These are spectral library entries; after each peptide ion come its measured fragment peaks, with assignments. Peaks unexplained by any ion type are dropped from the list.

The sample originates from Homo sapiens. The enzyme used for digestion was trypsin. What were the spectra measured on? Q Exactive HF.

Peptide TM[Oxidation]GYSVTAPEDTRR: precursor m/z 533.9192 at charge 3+
928.444 | 11 "y8-NH3"
773.388 | 14 "y6"
756.360 | 13 "y6-NH3"
676.335 | 100 "y5"
667.331 | 4 "y12-H2O 2+"
647.821 | 19 "y11 2+"
566.293 | 49 "y10 2+"
557.281 | 3 "y10-H2O 2+"
522.772 | 18 "y9 2+"
473.245 | 26 "y8 2+"
432.268 | 19 "y3"
422.714 | 12 "y7 2+"
387.197 | 23 "y6 2+"
378.685 | 11 "y6-NH3 2+"
368.124 | 3 "M[Oxidation]GY internal"
342.129 | 3 "PED internal"
308.123 | 11 "GYS internal"
306.110 | 5 "b3"
290.114 | 5 "GYS-H2O internal"
288.153 | 4 "SVT internal"
288.097 | 3 "b3-H2O"
270.145 | 3 "TAP internal"
249.091 | 12 "b2"
242.114 | 3 "b3-CH4SO"
227.102 | 3 "PE internal"
221.092 | 12 "a2"
216.637 | 12 "y3 2+"
187.107 | 4 "SV internal"
185.093 | 25 "b2-CH4SO"
175.119 | 24 "y1"
159.113 | 6 "SV-CO internal"
136.076 | 17 "Y immonium"
Estimated probability: 99%